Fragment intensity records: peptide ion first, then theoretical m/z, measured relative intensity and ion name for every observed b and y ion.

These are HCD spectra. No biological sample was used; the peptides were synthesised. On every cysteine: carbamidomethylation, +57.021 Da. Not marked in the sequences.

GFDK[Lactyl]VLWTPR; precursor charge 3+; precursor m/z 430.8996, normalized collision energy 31
    136.589,1% (y2 2+)
    175.119,31% (y1)
    205.097,19% (b2)
    260.624,2% (b4 2+)
    272.172,37% (y2)
    280.153,1% (y4 2+)
    320.124,11% (b3)
    336.695,2% (y5 2+)
    373.219,52% (y3)
    520.240,25% (b4)
    543.801,3% (y8 2+)
    559.299,100% (y4)
    617.335,4% (y9 2+)
    619.309,20% (b5)
    672.383,15% (y5)
    732.393,10% (b6)
    771.451,3% (y6)
    918.472,1% (b7)

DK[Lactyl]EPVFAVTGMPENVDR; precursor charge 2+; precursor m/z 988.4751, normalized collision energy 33
    175.119,84% (y1)
    316.150,32% (b2)
    445.193,79% (b3)
    503.257,31% (y4)
    729.353,66% (y6)
    917.415,52% (y8)
    1018.462,100% (y9)
    1117.531,60% (y10)
    1188.568,64% (y11)
    1335.636,60% (y12)
    1531.757,59% (y14)

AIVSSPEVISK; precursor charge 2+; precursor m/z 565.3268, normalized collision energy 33
    147.113,81% (y1)
    185.128,14% (b2)
    234.145,43% (y2)
    347.229,26% (y3)
    371.229,35% (b4)
    446.297,2% (y4)
    458.261,14% (b5)
    555.314,100% (b6)
    684.356,72% (b7)
    759.425,6% (y7)
    945.525,5% (y9)

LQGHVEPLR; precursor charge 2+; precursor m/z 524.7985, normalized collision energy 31
    175.119,100% (y1)
    242.150,22% (b2)
    288.203,2% (y2)
    299.171,9% (b3)
    375.716,17% (y6 2+)
    385.256,11% (y3)
    404.227,38% (y7 2+)
    468.257,22% (y8 2+)
    514.298,23% (y4)
    535.299,8% (b5)
    613.367,17% (y5)
    664.341,10% (b6)
    750.426,10% (y6)
    761.394,3% (b7)
    807.447,63% (y7)
    874.478,1% (b8)

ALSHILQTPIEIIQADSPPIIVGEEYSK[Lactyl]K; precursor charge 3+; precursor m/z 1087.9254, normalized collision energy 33
    147.113,27% (y1)
    185.128,4% (b2)
    347.229,12% (y2)
    409.219,18% (b4)
    432.751,7% (b8 2+)
    434.261,14% (y3)
    481.277,7% (b9 2+)
    522.303,35% (b5)
    537.819,16% (b10 2+)
    597.324,16% (y4)
    602.340,42% (b11 2+)
    635.388,24% (b6)
    658.882,18% (b12 2+)
    716.390,96% (y12 2+)
    726.367,14% (y5)
    763.446,45% (b7)
    855.409,12% (y6)
    864.494,81% (b8)
    912.431,67% (y7)
    1011.499,52% (y8)
    1074.631,17% (b10)
    1124.583,45% (y9)
    1203.673,70% (b11)
    1237.667,10% (y10)
    1316.757,43% (b12)
    1334.720,54% (y11)
    1429.841,16% (b13)
    1431.773,100% (y12)
    1518.805,32% (y13)
    1633.832,26% (y14)
    1704.869,14% (y15)
    1743.964,7% (b16)
    1830.996,8% (b17)
    1832.928,7% (y16)

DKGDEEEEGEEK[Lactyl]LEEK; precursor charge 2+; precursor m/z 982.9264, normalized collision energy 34
    147.113,51% (y1)
    244.129,52% (b2)
    276.155,71% (y2)
    301.151,29% (b3)
    405.198,42% (y3)
    416.178,63% (b4)
    518.282,80% (y4)
    718.398,56% (y5)
    803.305,23% (b7)
    847.441,39% (y6)
    925.413,20% (y15 2+)
    932.348,37% (b8)
    1033.505,100% (y8)
    1118.412,21% (b10)
    1162.547,69% (y9)
    1247.455,26% (b11)
    1291.590,37% (y10)
    1420.633,37% (y11)
    1447.571,24% (b12)
    1549.675,22% (y12)
    1721.724,58% (y14)

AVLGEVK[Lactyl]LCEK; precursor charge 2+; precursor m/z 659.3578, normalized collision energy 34
    147.113,10% (y1)
    171.113,100% (b2)
    276.155,10% (y2)
    284.197,6% (b3)
    341.218,4% (b4)
    470.261,4% (b5)
    569.329,1% (b6)
    1034.519,8% (y8)

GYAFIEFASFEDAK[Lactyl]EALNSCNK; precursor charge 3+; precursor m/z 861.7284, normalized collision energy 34
    147.113,16% (y1)
    221.092,90% (b2)
    261.156,37% (y2)
    292.129,100% (b3)
    439.198,28% (b4)
    552.282,10% (b5)
    681.324,11% (b6)
    828.393,9% (b7)

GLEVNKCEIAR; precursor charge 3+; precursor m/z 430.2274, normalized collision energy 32
    171.113,85% (b2)
    175.119,45% (y1)
    246.156,46% (y2)
    300.155,19% (b3)
    324.660,3% (y5 2+)
    359.240,28% (y3)
    388.708,19% (y6 2+)
    399.224,3% (b4)
    445.729,56% (y7 2+)
    488.283,23% (y4)
    495.263,45% (y8 2+)
    513.267,15% (b5)
    522.263,3% (b9 2+)
    559.785,100% (y9 2+)
    641.362,6% (b6)
    648.313,80% (y5)
    776.408,18% (y6)
    890.451,26% (y7)
    930.435,4% (b8)
    989.520,1% (y8)